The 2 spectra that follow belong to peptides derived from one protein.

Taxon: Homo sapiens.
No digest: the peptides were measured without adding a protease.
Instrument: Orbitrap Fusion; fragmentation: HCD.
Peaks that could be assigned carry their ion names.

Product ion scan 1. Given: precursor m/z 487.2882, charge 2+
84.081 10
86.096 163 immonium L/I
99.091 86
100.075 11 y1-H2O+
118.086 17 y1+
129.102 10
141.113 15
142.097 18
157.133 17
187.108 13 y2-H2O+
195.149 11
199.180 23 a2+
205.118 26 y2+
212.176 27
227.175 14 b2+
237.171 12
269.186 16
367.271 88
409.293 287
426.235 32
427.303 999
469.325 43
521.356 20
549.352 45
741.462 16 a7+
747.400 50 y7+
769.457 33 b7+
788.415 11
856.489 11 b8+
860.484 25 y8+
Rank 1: ILERTGVSV (very strong, 99%)

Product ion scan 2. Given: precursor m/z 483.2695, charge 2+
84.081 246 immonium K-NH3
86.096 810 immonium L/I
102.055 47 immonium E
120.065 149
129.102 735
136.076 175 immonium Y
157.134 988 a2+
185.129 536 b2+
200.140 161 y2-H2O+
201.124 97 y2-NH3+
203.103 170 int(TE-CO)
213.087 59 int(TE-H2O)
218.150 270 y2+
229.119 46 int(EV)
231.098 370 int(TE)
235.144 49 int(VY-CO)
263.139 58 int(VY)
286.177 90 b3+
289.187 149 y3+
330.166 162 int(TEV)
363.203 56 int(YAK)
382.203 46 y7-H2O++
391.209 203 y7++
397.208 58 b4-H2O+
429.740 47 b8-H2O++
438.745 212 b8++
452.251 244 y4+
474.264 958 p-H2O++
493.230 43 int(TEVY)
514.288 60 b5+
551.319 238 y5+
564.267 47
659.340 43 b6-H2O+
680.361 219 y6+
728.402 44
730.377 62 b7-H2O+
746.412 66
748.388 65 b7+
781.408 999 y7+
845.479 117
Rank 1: ALTEVYAKA (very strong, 99%)

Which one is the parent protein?
Vigilin (HDLBP, Q00341).

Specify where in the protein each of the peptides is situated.
ILERTGVSV (321-329), ALTEVYAKA (353-361).

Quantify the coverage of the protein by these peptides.
Of the 1268 residues in the protein, the peptides cover 18, or 1%.